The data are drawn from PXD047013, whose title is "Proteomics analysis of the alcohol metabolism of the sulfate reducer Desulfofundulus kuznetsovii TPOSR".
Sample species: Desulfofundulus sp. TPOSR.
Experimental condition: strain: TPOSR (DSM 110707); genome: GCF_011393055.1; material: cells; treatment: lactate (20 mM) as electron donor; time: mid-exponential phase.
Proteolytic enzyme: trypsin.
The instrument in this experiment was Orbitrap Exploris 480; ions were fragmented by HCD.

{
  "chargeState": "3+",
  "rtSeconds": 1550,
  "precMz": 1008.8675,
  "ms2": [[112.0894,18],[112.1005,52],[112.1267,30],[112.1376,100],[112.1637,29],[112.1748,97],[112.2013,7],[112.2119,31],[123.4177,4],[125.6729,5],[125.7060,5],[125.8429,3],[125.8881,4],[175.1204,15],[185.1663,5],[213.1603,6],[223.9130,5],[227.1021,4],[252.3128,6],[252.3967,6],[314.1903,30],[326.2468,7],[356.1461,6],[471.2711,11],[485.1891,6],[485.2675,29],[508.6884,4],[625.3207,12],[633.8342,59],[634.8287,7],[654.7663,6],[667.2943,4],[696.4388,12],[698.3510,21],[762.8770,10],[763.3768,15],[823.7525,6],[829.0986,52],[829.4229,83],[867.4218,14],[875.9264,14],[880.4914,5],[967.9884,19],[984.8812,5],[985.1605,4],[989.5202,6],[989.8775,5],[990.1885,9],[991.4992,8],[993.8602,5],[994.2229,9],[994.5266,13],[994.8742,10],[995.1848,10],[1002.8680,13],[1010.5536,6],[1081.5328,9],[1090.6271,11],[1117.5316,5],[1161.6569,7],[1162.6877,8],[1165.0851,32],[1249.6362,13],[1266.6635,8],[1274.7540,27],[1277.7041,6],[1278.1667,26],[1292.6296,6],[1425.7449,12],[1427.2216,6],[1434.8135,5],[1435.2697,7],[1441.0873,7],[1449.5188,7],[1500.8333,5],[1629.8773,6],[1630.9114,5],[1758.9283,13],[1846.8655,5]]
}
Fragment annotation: 175.1204 = y1, 471.2711 = y5, 314.1903 = y6++, 485.2675 = y10++, 1266.6635 = y13, 633.8342 = y13++, 698.3510 = y14++, 762.8770 = y15++, 875.9264 = y17++, 967.9884 = y19++, 1165.0851 = y23++, 213.1603 = b2, 326.2468 = b3, 696.4388 = b6, 1090.6271 = b10, 1161.6569 = b11, 1274.7540 = b12, 1500.8333 = b14, 1629.8773 = b15, 1758.9283 = b16, 1425.7449 = b28++, 880.4914 = y9-H2O, 1081.5328 = y11-NH3, 1249.6362 = y13-NH3, 625.3207 = y13-NH3++, 867.4218 = y17-NH3++, 185.1663 = a2, 1002.8680 = precursor-H2O+++, 356.1461 = PEE internal, 485.1891 = PEEE internal, 763.3768 = y15++ isotope
Assignment: LVLVDRPAPEALPEEEPAEAAAERPAGAR, 90%
Mass error: +4.3 ppm
Protein: NADH-quinone oxidoreductase subunit I (SAMN02745219_02984, A0A1M6KW33)
Position in protein: 119-147